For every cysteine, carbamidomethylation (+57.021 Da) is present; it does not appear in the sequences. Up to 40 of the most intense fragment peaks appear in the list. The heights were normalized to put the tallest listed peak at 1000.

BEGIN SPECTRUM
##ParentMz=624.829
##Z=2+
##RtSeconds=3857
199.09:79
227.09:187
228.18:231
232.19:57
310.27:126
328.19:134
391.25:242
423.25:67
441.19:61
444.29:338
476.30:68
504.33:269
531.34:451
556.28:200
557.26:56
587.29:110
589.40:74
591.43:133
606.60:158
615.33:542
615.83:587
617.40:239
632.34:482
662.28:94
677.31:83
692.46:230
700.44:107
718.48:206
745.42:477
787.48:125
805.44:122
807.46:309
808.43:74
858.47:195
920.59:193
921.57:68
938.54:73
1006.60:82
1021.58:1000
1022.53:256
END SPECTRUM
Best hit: VQYILTSPDGR
Confidence in the match: almost certain, 99%
Mods: none
Molecular formula: C55H89N15O18
Matched intensity: 64%
Backbone bonds with an ion: 7 of 10
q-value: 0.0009
Protein: Uncharacterized protein (AB1Y20_020492, A0AB34JZH5)
Protein's organism: Prymnesium parvum
Observed mass: 1247.643 Da
Residues the ladder does not order: V1-Q2, P8-D9, G10-R11
Peak identities:
1021.58 → y9
615.83 → precursor-H2O²⁺
632.34 → y6
745.42 → y7
531.34 → y5
444.29 → y4
504.33 → b4
1022.53 → y9 isotope
391.25 → b3
617.40 → b5
228.18 → b2
718.48 → b6
858.47 → y8
787.48 → b7-H2O
805.44 → b7
700.44 → b6-H2O
589.40 → a5
476.30 → a4
232.19 → y2

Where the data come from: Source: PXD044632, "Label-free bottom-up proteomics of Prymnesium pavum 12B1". Species sampled: Prymnesium parvum. Sample conditions: strain: 12B1; material: lyophilized cell pellet; extract: tryptic peptides (urea/SDS lysate). Protein cleavage by trypsin. The measurements used Orbitrap Fusion as the mass spectrometer and CID for fragmentation. Fragment masses are of low resolution, good to about 0.5 m/z.